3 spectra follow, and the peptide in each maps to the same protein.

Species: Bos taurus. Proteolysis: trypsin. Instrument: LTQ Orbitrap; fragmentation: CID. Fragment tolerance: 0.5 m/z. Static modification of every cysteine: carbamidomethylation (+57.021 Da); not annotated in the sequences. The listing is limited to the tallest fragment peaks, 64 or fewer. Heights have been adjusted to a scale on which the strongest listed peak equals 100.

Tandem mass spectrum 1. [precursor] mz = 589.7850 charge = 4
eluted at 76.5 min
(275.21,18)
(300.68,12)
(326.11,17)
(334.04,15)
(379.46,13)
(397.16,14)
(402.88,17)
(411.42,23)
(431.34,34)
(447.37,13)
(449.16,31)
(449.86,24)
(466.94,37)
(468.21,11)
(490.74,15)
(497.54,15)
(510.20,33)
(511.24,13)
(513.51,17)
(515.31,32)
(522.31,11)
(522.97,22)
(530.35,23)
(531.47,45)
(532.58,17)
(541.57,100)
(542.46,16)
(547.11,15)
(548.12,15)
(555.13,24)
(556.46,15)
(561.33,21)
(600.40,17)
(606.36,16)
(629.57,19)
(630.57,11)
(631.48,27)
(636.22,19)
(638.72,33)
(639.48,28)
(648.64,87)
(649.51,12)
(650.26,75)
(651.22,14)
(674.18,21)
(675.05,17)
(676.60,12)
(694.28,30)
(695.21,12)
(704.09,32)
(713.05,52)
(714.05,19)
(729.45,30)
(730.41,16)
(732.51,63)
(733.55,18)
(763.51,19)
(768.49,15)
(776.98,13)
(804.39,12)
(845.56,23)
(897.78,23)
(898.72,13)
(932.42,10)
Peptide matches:
  M[Oxidation]EFHDQQELTPSPAEPLDKK 0.99
Annotation: {"275.21": "y2", "600.40": "y5", "729.45": "y6", "897.78": "y8", "541.57": "y10++", "648.64": "y12++", "713.05": "y13++", "776.98": "y14++", "561.33": "b4", "804.39": "b6", "402.88": "b6++", "932.42": "b7", "466.94": "b7++", "531.47": "b8++", "638.72": "b10++"}

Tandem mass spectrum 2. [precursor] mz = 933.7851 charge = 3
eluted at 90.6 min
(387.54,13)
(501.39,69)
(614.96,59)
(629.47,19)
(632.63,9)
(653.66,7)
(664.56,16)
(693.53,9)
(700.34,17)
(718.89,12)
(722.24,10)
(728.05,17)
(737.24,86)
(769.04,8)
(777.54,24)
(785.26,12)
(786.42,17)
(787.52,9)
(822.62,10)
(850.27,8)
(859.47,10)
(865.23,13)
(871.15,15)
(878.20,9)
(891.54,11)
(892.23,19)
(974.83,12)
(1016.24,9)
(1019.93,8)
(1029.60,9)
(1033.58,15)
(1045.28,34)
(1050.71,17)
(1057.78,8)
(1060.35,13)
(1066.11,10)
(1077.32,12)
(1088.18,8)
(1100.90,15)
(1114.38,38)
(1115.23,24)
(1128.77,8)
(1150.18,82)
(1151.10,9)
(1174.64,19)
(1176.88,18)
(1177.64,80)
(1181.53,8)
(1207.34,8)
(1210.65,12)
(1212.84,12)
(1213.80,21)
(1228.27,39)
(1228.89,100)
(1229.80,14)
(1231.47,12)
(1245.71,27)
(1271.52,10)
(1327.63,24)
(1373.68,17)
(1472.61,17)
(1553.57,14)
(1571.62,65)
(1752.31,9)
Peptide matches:
  GLSEGQVESSAEAQVVPADSASAGAPQEK 0.99
Annotation: {"501.39": "y4", "629.47": "y6", "700.34": "y7", "1060.35": "y11", "1228.89": "y13", "614.96": "y13++", "1327.63": "y14", "664.56": "y14++", "878.20": "y18++", "1207.34": "y25++", "1271.52": "y26++", "1045.28": "b11", "1174.64": "b12", "1245.71": "b13", "1373.68": "b14", "1472.61": "b15", "737.24": "b15++", "1571.62": "b16", "786.42": "b16++", "1050.71": "b22++", "1150.18": "b25++", "1210.65": "y13-H2O", "769.04": "y16-H2O++", "728.05": "b15-H2O++", "859.47": "a9", "1114.38": "y23++ or b24++", "1229.80": "y13 13C"}

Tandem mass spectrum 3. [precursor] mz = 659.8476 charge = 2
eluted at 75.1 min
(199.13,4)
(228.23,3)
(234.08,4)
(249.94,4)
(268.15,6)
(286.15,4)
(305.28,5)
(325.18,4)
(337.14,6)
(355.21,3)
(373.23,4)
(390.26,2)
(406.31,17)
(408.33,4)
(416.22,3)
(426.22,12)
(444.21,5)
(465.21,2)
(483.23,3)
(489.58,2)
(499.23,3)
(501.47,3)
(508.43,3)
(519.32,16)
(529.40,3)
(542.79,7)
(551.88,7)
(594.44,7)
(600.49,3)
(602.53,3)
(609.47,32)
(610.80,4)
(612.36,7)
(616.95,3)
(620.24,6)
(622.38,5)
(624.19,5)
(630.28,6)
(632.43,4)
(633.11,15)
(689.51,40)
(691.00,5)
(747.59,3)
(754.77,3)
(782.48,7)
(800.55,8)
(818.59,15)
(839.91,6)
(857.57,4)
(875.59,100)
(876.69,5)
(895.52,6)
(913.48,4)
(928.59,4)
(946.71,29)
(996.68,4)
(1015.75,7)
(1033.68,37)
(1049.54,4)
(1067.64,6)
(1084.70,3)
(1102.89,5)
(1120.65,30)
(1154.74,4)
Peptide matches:
  TPSSAGEGLLTASK 0.99
Annotation: {"305.28": "y3", "406.31": "y4", "519.32": "y5", "632.43": "y6", "689.51": "y7", "818.59": "y8", "875.59": "y9", "946.71": "y10", "1033.68": "y11", "1120.65": "y12", "609.47": "y13++", "199.13": "b2", "286.15": "b3", "373.23": "b4", "444.21": "b5", "630.28": "b7", "913.48": "b10", "857.57": "y9-H2O", "928.59": "y10-H2O", "268.15": "b3-H2O", "355.21": "b4-H2O", "426.22": "b5-H2O", "483.23": "b6-H2O", "612.36": "b7-H2O", "782.48": "b9-H2O", "895.52": "b10-H2O", "996.68": "b11-H2O", "1067.64": "b12-H2O", "1154.74": "b13-H2O", "416.22": "a5", "876.69": "y9 13C"}

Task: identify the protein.
Microtubule-associated protein (MAP2, F1MEW3).